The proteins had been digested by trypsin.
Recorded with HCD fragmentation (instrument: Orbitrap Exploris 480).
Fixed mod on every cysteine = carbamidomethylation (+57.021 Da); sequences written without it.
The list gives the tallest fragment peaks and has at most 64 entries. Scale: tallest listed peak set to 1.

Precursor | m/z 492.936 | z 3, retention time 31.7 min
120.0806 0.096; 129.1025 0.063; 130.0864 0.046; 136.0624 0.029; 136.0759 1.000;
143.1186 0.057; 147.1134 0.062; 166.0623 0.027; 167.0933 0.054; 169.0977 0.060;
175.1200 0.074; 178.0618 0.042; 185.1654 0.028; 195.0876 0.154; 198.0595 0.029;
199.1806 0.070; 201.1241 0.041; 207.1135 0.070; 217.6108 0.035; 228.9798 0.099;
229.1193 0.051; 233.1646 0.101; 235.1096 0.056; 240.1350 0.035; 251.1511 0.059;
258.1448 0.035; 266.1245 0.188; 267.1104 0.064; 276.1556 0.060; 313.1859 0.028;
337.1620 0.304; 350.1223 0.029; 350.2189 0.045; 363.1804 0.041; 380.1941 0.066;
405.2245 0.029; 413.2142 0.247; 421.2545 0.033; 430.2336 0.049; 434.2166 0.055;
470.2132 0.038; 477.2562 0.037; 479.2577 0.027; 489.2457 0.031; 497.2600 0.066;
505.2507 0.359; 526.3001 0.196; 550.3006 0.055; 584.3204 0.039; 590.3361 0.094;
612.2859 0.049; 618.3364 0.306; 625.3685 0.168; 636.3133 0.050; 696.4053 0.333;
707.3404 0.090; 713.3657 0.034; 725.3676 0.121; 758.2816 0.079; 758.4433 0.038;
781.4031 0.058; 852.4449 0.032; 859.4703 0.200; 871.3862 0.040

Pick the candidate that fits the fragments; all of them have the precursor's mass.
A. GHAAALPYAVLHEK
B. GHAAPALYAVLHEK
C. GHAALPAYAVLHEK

B = GHAAPALYAVLHEK.

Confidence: 99%
Marked peaks: 147.11 y1; 276.16 y2; 413.21 y3; 207.11 y3^2; 526.30 y4; 625.37 y5; 313.19 y5^2; 696.41 y6; 859.47 y7; 430.23 y7^2; 195.09 b2; 266.12 b3; 337.16 b4; 434.22 b5; 217.61 b5^2; 505.25 b6; 618.34 b7; 781.40 b8; 852.44 b9; 129.10 y1-18; 130.09 y1-17; 258.14 y2-18; 167.09 a2; 477.26 a6; 169.10 internal-AP; 235.11 internal-YA; 240.14 internal-AAP; 251.15 internal-LH; 267.11 internal-HE; 350.22 internal-VLH; 380.19 internal-LHE; 421.25 internal-AVLH; 136.08 imm(Y)